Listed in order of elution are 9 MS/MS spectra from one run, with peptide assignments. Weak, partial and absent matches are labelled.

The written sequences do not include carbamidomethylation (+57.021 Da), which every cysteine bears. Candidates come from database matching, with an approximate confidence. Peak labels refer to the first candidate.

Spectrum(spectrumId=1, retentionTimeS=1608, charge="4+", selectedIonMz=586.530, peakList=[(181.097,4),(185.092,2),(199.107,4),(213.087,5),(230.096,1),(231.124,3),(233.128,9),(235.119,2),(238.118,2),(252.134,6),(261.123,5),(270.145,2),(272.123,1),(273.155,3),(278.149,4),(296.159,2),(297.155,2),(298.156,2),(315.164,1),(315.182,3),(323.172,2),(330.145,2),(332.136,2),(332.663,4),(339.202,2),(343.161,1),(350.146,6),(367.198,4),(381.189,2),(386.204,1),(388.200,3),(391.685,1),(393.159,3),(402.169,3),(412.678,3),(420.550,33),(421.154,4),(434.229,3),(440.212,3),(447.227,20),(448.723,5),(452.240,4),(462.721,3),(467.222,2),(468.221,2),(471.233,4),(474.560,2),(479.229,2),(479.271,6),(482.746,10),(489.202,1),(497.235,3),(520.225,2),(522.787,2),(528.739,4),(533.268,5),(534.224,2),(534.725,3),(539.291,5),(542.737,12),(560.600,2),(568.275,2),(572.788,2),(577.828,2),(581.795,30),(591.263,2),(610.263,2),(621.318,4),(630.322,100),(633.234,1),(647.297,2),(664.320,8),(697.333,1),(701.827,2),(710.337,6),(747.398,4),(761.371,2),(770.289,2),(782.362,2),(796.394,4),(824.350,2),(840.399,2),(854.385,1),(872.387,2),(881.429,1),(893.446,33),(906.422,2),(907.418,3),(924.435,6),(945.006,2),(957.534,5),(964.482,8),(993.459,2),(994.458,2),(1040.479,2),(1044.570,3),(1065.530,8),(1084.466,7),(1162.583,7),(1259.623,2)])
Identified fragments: y3 +YER at 467.222, y7 at 796.394, y8 +P at 893.446, y8²⁺ at 447.227, y9 +A at 964.482, y9²⁺ at 482.746, y10 +T at 1065.530, y10²⁺ at 533.268, y11 +P at 1162.583, y11²⁺ at 581.795, y11³⁺ at 388.200, y12²⁺ +P at 630.322, y12³⁺ at 420.550, y13²⁺ +C at 710.337, y15²⁺ +PY at 840.399, y15³⁺ at 560.600, b2 +WK at 315.182, b3 +H at 452.240, b5 +PD at 664.320, b5²⁺ at 332.663, b6 +P at 761.371, b6²⁺ at 381.189, b7 +Y at 924.435, b7²⁺ at 462.721, b8 +C at 1084.466, b8²⁺ at 542.737, b9²⁺ +P at 591.263, y11-H2O²⁺ at 572.788, y12-H2O²⁺ at 621.318, y13-NH3²⁺ at 701.827, b2-NH3 at 298.156, b3-H2O at 434.229, b5-NH3 at 647.297, b7-H2O at 906.422, b8-NH3²⁺ at 534.224, internal-PT-H2O at 181.097, internal-PD-CO at 185.092, internal-PT at 199.107, internal-PD at 213.087, internal-PY-CO at 233.128, internal-HP at 235.119, internal-PTA-H2O at 252.134, internal-PY at 261.123, internal-PTA at 270.145, internal-GSK at 273.155, internal-PPT-H2O at 278.149, internal-PPT at 296.159, internal-HPD at 350.146, internal-PPTA at 367.198, internal-PYC at 421.154, internal-PDPYC at 633.234, b8-NH3²⁺ 13C at 534.725
Peptide call: WKHPDPYCPPTAPGGSKYER (prob. 0.99)

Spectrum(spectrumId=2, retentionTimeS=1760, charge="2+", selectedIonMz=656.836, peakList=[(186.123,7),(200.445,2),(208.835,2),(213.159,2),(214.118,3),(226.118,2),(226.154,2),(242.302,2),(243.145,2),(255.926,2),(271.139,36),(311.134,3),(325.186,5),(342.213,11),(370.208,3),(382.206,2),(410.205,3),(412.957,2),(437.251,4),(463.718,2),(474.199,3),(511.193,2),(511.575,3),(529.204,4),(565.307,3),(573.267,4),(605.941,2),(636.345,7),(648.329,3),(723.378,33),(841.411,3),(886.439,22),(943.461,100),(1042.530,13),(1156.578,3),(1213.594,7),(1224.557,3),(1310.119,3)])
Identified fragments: y3 +YVR at 437.251, y4 +Q at 565.307, y5 +A at 636.345, y6 +S at 723.378, y7 +Y at 886.439, y8 +G at 943.461, y9 +V at 1042.530, y10 +N at 1156.578, y11 +G at 1213.594, b3 +VGN at 271.139, b4 +V at 370.208, y8-NH3²⁺ at 463.718, b5-NH3 at 410.205, b6-NH3 at 573.267, a3 at 243.145, a4 at 342.213, internal-NV-CO at 186.123, internal-NV at 214.118
Peptide call: VGNVGYSAQYVR (prob. 0.99)

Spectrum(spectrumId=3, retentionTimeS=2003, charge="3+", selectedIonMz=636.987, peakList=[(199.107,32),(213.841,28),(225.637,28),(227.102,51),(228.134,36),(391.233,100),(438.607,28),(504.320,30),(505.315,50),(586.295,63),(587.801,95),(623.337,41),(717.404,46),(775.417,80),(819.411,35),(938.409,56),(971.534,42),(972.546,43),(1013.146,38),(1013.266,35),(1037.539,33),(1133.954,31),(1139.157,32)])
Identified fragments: y7 at 775.417, y9 +PV at 971.534, b2 +VQ at 228.134, b8 at 938.409, y9 13C at 972.546
Peptide call: VQMQHENAPVTADDLIK (prob. 0.60)

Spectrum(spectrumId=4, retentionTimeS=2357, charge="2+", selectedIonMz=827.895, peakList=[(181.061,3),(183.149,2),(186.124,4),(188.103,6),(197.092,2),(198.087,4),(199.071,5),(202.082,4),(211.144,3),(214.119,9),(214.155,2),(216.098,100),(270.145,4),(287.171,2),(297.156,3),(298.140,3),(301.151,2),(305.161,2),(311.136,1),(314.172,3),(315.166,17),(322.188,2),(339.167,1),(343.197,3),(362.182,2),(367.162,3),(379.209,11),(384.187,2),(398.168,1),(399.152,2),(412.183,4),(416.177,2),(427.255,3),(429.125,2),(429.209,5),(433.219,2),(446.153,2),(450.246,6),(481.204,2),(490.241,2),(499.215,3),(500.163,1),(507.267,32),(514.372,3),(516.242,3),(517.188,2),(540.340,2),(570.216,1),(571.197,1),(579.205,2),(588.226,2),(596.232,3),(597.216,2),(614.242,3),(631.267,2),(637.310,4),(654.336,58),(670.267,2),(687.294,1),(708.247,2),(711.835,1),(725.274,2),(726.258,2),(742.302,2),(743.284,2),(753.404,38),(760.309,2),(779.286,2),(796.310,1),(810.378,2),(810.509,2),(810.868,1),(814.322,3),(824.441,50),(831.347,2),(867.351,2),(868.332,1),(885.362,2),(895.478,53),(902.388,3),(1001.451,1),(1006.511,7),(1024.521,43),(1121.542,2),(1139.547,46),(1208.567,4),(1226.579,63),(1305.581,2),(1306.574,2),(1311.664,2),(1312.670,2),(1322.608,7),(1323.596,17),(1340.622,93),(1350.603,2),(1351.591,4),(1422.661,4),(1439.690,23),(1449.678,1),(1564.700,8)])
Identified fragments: y2 +FR at 322.188, y3 +G at 379.209, y4 +A at 450.246, y5 +G at 507.267, y6 +F at 654.336, y7 +V at 753.404, y8 +A at 824.441, y9 +A at 895.478, y10 +E at 1024.521, y11 +D at 1139.547, y12 +S at 1226.579, y13 +N at 1340.622, y14 +V at 1439.690, b2 +TN at 216.098, b3 +V at 315.166, b4 +N at 429.209, b5 +S at 516.242, b6 +D at 631.267, b7 +E at 760.309, b8 +A at 831.347, b9 +A at 902.388, b10 +V at 1001.451, y2-NH3 at 305.161, y3-NH3 at 362.182, y4-NH3 at 433.219, y5-NH3 at 490.241, y6-NH3 at 637.310, y10-H2O at 1006.511, y11-H2O at 1121.542, y12-H2O at 1208.567, y13-H2O at 1322.608, y13-NH3 at 1323.596, y14-NH3 at 1422.661, y14-NH3²⁺ at 711.835, b2-H2O at 198.087, b2-NH3 at 199.071, b3-H2O at 297.156, b3-NH3 at 298.140, b4-NH3 at 412.183, b5-NH3 at 499.215, b6-NH3 at 614.242, b7-H2O at 742.302, b7-NH3 at 743.284, b8-NH3 at 814.322, b9-NH3 at 885.362, a2 at 188.103, a3 at 287.171, internal-NV-CO at 186.124, internal-NS at 202.082, internal-NV at 214.119, internal-VNS at 301.151, internal-VNSD at 416.177, internal-NSDE at 446.153
Peptide call: TNVNSDEAAVFGAGFR (prob. 0.99)

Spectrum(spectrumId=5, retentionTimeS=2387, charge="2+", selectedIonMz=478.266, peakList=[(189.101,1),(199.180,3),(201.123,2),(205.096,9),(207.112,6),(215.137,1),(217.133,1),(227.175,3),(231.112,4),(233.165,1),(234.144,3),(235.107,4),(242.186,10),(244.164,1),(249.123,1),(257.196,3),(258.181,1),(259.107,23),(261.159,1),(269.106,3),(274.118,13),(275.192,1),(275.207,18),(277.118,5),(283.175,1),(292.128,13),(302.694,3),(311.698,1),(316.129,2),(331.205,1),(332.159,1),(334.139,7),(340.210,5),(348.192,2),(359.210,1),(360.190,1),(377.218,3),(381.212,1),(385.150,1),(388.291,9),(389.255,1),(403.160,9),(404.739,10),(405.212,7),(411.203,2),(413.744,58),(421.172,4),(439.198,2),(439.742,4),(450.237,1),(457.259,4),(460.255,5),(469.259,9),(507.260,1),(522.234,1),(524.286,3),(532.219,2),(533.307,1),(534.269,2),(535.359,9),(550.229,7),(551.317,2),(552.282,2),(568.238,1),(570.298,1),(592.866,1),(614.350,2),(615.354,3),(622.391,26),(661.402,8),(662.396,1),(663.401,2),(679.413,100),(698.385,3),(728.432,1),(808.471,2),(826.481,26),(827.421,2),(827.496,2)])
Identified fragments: y2 +KK at 275.207, y3 +L at 388.291, y4 +F at 535.359, y5 +S at 622.391, y5²⁺ at 311.698, y6 +G at 679.413, y6²⁺ at 340.210, y7 +F at 826.481, y7²⁺ at 413.744, b2 +(ac)-SF at 277.118, b3 +G at 334.139, b4 +S at 421.172, b5 +F at 568.238, b7²⁺ +LK at 405.212, y2-H2O at 257.196, y2-NH3 at 258.181, y5-H2O²⁺ at 302.694, y6-H2O at 661.402, y6-H2O²⁺ at 331.205, y7-H2O at 808.471, y7-H2O²⁺ at 404.739, b2-H2O at 259.107, b3-H2O at 316.129, b4-H2O at 403.160, b5-H2O at 550.229, a2 at 249.123, prec-H2O²⁺ at 469.259, internal-FG at 205.096, internal-SF-CO at 207.112, internal-FL-CO at 233.165, internal-SF at 235.107, internal-LK at 242.186, internal-FL at 261.159, internal-FGS-H2O at 274.118, internal-FGS at 292.128, internal-SFL at 348.192, internal-FLK at 389.255, internal-FGSF at 439.198
Peptide call: (ac)-SFGSFLKK (prob. 0.99)

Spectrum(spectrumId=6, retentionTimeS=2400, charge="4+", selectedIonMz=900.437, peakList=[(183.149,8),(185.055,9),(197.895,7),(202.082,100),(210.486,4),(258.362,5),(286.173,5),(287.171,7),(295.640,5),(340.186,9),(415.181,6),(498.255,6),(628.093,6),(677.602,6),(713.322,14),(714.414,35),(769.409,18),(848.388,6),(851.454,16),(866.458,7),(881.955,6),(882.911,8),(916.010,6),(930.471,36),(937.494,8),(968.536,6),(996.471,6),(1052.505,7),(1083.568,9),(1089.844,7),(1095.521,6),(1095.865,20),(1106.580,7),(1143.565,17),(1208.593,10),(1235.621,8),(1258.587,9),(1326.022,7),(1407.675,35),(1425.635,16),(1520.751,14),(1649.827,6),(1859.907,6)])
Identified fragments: y6 at 714.414, y9 +TYQ at 1106.580, y10 +E at 1235.621, y12 +GD at 1407.675, y13 +I at 1520.751, y15²⁺ +LE at 881.955, y16²⁺ +P at 930.471, y18²⁺ +ED at 1052.505, y22²⁺ at 1258.587, y26³⁺ at 996.471, y29³⁺ +PSI at 1095.521, b2 +SN at 202.082, b9 at 968.536, b10 +D at 1083.568, b2-NH3 at 185.055, a3 at 287.171, internal-PLE at 340.186, internal-EIGD at 415.181, y29³⁺ 13C at 1095.865
Peptide call: SNIPSIKVEDPAEDEDPLEIGDETYQPDQVKK (prob. 0.90)

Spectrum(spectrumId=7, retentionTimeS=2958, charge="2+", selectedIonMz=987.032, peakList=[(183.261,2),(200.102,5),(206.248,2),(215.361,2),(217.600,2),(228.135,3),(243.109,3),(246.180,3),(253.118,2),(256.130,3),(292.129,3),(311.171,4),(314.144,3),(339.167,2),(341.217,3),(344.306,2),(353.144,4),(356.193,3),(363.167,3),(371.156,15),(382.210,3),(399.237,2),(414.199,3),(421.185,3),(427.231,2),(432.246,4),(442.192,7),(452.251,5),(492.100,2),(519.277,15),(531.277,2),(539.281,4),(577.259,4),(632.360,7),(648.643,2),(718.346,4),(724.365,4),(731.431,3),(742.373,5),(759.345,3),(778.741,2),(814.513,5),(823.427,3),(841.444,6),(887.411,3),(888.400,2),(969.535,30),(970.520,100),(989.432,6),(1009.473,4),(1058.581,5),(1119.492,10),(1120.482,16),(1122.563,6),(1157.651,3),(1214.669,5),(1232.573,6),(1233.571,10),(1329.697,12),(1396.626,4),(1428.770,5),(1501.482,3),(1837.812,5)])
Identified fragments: y8 at 814.513, y10 +ED at 1058.581, y11 +V at 1157.651, y12 +G at 1214.669, y13 +D at 1329.697, y14 +V at 1428.770, b5-H2O at 414.199
Peptide call: LSGSSLVDGVEDAGTIALLR (prob. 0.90)

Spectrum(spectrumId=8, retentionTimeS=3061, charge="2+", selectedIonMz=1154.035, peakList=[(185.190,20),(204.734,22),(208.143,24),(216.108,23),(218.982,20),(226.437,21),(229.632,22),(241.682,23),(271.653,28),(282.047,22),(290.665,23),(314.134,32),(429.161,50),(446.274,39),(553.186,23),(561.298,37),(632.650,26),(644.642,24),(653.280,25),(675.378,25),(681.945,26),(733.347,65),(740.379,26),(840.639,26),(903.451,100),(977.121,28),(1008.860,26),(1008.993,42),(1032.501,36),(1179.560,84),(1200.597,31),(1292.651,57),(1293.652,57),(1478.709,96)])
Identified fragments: y4 at 446.274, y5 +D at 561.298, y7 +GD at 733.347, y9 +GI at 903.451, y10 +E at 1032.501, y11 +F at 1179.560, y12 +L at 1292.651, y14 +GE at 1478.709, internal-PTD at 314.134, internal-PTDD at 429.161, y12 13C at 1293.652
Peptide call: SAPTDDELGELFEGIGDDASIR (prob. 0.90)

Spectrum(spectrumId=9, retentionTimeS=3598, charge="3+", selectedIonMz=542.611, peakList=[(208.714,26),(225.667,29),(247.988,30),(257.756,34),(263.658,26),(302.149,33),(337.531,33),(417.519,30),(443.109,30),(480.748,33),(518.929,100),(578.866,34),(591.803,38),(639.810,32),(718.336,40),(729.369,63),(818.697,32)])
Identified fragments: y4²⁺ at 263.658, y10²⁺ at 591.803, y13²⁺ +GFA at 729.369, y14³⁺ +P at 518.929
Peptide call: APGFAHLSGFDHITR (prob. 0.60)

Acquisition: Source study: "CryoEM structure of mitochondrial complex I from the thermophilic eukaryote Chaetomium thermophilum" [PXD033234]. The sample derives from Thermochaetoides thermophila. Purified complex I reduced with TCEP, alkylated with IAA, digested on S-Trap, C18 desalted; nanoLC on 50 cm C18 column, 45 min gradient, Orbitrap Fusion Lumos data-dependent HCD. The sample: material: purified mitochondrial complex I. Protease used: trypsin. Instrument used: Orbitrap Fusion Lumos. Fragmentation used: HCD.